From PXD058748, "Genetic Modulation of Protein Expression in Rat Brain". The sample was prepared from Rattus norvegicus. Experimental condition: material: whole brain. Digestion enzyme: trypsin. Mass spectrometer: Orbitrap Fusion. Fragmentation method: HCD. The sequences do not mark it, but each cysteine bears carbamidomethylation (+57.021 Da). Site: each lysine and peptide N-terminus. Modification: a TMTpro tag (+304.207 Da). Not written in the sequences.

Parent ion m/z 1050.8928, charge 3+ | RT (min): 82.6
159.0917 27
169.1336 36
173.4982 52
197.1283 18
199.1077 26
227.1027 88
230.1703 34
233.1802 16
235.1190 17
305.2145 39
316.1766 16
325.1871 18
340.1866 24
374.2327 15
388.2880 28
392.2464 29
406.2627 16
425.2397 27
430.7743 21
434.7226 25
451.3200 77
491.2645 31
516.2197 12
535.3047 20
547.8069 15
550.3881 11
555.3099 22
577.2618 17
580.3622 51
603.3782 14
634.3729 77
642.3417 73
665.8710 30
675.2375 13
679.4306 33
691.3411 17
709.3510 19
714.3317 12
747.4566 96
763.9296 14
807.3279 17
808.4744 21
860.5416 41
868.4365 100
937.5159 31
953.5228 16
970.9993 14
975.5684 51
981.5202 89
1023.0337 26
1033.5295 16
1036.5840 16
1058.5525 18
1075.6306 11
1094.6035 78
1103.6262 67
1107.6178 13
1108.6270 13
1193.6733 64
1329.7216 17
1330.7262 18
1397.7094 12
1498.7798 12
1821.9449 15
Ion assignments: 868.4365 (b5) | 981.5202 (b6) | 1094.6035 (b7) | 451.3200 (y1) | 642.3417 (b3) | 1193.6733 (b8) | 580.3622 (y2) | 305.2145 (cleaved tag) | 679.4306 (y3) | 937.5159 (y5) | 665.8710 (b9(2+)) | 392.2464 (b1) | 425.2397 (internal PVLD) | 340.1866 (internal PEL) | 555.3099 (b2) | 808.4744 (y4) | 1330.7262 (b9) | 953.5228 (a6) | 1036.5840 (y6) | 970.9993 (y15-NH3(2+)) | 763.9296 (b11(2+)) | 1108.6270 (y7 M+1) | 1107.6178 (y7)
Ranking:
1. SYSPELIVHPVLDSSDAVEEVEK - firm, 99%
PTMs: only the fixed ones
Molecular formula: C128[13C]14H226N28[15N]4O47
Monoisotopic mass: 3149.6629 Da
Mass error: -2.0 ppm
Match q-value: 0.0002
Measured neutral mass: 3149.657 Da